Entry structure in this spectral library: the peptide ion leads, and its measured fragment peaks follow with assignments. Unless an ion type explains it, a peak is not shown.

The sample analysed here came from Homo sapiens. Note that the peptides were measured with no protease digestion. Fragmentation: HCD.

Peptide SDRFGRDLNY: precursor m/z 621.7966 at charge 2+
	(112.087,0.129) (immonium R-17)
	(120.080,0.144) (immonium F)
	(136.076,0.694) (immonium Y)
	(175.071,0.196) (a2)
	(182.080,0.181) (y1)
	(203.065,0.196) (b2)
	(279.097,0.133) (y2-17)
	(296.124,0.134) (y2)
	(342.140,0.110) (b3-17)
	(359.166,0.273) (b3)
	(360.182,0.133) (b6(2+))
	(369.186,0.146) (y6(2+))
	(409.184,0.376) (b7-17(2+))
	(417.697,0.705) (b7(2+))
	(512.250,0.099) (y8-17(2+))
	(520.769,0.450) (y8(2+))
	(531.262,0.126) (b9(2+))
	(563.268,0.092) (b5)
	(613.287,0.165) (precursor-17(2+))
	(737.366,0.235) (y6)
	(817.360,1.000) (b7-17)
	(884.431,0.352) (y7)
	(930.447,0.259) (b8-17)
	(1023.512,0.071) (y8-17)
	(1044.484,0.202) (b9-17)
Estimated confidence: confident, 99%

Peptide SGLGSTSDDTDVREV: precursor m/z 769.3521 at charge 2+
	(145.061,0.153) (b2)
	(240.136,0.164) (b3-18)
	(403.232,0.298) (y3)
	(502.300,0.714) (y4)
	(718.379,0.380) (y6)
	(833.407,0.289) (y7)
	(948.426,0.259) (y8)
	(1035.474,0.496) (y9)
	(1136.511,0.608) (y10)
	(1223.561,0.287) (y11)
	(1262.575,0.229) (y12-18)
	(1280.551,1.000) (y12)
Estimated confidence: confident, 99%

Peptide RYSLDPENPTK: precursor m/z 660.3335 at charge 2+
	(129.102,0.111) (y1-18)
	(130.086,0.077) (y1-17)
	(136.076,0.062) (immonium Y)
	(147.113,0.086) (y1)
	(171.113,0.133) (internal-PT-28)
	(199.108,0.068) (internal-PT)
	(201.122,0.034) (internal-SL)
	(212.103,0.067) (internal-NP)
	(227.103,0.071) (internal-PE)
	(248.161,0.154) (y2)
	(341.147,0.106) (internal-PEN)
	(345.213,0.331) (y3)
	(442.231,0.048) (y4-17)
	(459.257,0.055) (y4)
	(618.292,0.126) (b5-17)
	(635.314,1.000) (b5)
	(685.358,0.065) (y6)
	(833.420,0.142) (a7)
	(861.410,0.266) (b7)
	(947.453,0.164) (a8)
	(975.451,0.462) (b8)
Estimated confidence: confident, 99%